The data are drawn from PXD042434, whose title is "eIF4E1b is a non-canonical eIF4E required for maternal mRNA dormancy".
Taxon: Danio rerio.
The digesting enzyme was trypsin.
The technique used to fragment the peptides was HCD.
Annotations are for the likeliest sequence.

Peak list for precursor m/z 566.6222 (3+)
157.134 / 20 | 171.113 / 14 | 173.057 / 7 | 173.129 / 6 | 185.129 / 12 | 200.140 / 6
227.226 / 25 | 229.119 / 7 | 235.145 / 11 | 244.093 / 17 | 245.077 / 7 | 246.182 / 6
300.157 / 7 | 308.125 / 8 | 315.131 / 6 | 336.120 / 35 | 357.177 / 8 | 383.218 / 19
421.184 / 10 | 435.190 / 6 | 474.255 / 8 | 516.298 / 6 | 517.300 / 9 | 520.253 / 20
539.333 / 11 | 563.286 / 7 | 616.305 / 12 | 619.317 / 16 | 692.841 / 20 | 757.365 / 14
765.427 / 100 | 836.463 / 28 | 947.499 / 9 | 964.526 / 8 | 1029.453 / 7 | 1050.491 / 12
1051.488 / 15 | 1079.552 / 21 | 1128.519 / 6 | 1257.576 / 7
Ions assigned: 157.13 (internal-AL-CO) | 171.11 (internal-VA) | 173.06 (b2) | 173.13 (y3++) | 185.13 (internal-AL) | 229.12 (internal-LN[+0.9840]) | 244.09 (internal-N[+0.9840]Q) | 246.18 (y2) | 300.16 (internal-ALN[+0.9840]) | 308.13 (a3) | 315.13 (internal-N[+0.9840]QA) | 336.12 (b3) | 357.18 (internal-LN[+0.9840]Q) | 383.22 (y7++) | 421.18 (internal-PEGH) | 435.19 (b4) | 474.26 (y9-NH3++) | 520.25 (internal-PEGHV) | 539.33 (y5) | 619.32 (b6) | 765.43 (y7) | 836.46 (y8) | 947.50 (y9-NH3) | 964.53 (y9) | 1079.55 (y10)
Suggested sequence: DGYVALN[+0.9840]QAPEGHVVK [95%]
Chemical formula: C75H116N20O25
Precursor error: +1.6 ppm
Matched intensity: 71%
Bonds covered: 10 of 15
From protein: ATP-dependent RNA helicase (ddx1, F1R2L8)
Position in protein: 253-268
Precursor neutral mass: 1696.845 Da